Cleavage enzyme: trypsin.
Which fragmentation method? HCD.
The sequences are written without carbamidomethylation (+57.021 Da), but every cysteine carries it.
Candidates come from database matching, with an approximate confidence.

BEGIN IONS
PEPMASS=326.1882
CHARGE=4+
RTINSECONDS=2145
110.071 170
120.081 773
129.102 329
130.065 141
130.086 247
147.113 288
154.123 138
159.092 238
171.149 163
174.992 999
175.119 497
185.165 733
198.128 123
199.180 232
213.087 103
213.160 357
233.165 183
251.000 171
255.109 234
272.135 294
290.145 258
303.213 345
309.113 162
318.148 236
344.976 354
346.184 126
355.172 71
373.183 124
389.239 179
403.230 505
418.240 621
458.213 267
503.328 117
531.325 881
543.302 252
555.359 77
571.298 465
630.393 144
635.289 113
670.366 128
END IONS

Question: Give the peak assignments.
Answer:
147.11: y1 +K
303.21: y2 +R
418.24: y3 +D
531.33: y4 +I
630.39: y5 +V
373.18: b3 +TDR
129.10: y1-H2O
130.09: y1-NH3
355.17: b3-H2O
458.21: internal-DRW
571.30: internal-DRWL
159.09: imm W

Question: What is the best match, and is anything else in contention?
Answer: {"TDRWLVIDRK": "confident, 99%"}

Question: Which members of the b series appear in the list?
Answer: b3.